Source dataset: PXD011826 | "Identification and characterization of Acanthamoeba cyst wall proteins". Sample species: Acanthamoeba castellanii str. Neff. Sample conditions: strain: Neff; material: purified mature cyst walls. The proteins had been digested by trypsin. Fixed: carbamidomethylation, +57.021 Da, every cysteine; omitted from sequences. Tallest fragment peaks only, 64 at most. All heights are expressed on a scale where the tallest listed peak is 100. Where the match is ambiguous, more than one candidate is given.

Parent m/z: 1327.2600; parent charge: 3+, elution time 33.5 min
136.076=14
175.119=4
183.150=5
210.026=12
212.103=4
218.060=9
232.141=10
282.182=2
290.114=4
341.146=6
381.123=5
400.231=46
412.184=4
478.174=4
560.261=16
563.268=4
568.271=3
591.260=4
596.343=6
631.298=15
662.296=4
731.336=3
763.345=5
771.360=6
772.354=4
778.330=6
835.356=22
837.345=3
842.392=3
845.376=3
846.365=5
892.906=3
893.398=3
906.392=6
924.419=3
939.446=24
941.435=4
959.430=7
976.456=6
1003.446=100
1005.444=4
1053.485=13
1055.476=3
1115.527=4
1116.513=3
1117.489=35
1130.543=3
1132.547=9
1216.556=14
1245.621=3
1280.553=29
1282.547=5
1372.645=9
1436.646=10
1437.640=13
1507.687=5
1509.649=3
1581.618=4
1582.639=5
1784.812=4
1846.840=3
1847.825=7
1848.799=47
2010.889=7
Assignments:
175.119,y1
232.141,y2
400.231,y4
560.261,y5
631.298,y6
778.330,y7
835.356,y8
906.392,y9
1003.446,y10
1117.489,y11
1280.553,y12
1436.646,y14
1507.687,y15
1847.825,y18
924.419,y18^2
2010.889,y19
218.060,b2
381.123,b3
478.174,b4
591.260,b5
662.296,b6
763.345,b7
976.456,b9
1132.547,b11
1245.621,b12
771.360,y8-CH4SO
842.392,y9-CH4SO
939.446,y10-CH4SO
1053.485,y11-CH4SO
1216.556,y12-CH4SO
1372.645,y14-CH4SO
959.430,b9-NH3
1115.527,b11-NH3
563.268,a5
212.103,PN internal
282.182,PIA internal
341.146,PNE internal
412.184,PNEA internal
568.271,PNEAGV internal
596.343,PIATNV internal
136.076,Y immonium
1437.640,y14 isotope
Ranking:
- GCYPIATNVGVLYADASGCYPNEAGVYNPAGM[Oxidation]ACPAGR, probability 99%
Modified residues: oxidation on M32
Formula: C170H255N47O56S4
Calculated monoisotopic mass: 3978.7434 Da
Error: +3.7 ppm
Bond coverage: 24 of 37
Neutral mass: 3978.758 Da
Residues whose order the peaks leave open: G1-C2, N8-V9, G10-V11, Y13-C19, P21-E23, G25-V26, P35-A36